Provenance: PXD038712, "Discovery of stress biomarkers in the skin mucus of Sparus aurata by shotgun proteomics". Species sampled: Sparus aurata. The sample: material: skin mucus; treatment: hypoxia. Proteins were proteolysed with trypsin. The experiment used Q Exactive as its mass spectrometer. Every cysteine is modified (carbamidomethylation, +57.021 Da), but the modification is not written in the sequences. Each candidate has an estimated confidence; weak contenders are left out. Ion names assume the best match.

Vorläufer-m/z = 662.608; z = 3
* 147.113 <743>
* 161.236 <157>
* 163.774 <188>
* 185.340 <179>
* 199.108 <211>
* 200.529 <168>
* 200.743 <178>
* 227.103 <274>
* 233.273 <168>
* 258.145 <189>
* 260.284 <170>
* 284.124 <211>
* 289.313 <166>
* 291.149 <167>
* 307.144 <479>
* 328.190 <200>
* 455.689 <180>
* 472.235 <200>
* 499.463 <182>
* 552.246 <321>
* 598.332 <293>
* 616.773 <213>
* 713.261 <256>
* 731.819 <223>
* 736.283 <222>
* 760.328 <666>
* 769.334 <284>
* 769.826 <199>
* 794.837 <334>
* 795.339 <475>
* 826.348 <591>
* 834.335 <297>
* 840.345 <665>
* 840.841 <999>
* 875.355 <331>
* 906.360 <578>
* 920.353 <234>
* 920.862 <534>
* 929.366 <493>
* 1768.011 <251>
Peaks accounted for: 840.84 -> b14 2+ iso1; 147.11 -> y1; 760.33 -> b13 2+; 840.35 -> b14 2+; 307.14 -> y2; 552.25 -> b9 2+; 834.34 -> y13-NH3 2+; 920.35 -> b15 2+; 731.82 -> b12 2+; 736.28 -> y6-H2O; 616.77 -> b10 2+; 284.12 -> b3-H2O; 472.24 -> b8 2+
Best hit: (+42.01)-ASTEARRECETEGCCK (very likely, 90%)
Molecular formula: C74H124N26O32S3; Monoisotopic mass: 1984.8037 Da; Bonds covered: 7 of 15; Protein match: Methionine aminopeptidase (METAP1, A0A671WVP5); Protein positions: 9-24; Observed mass: 1984.802 Da; Order not shown by the fragments: A1-E8, T11-E12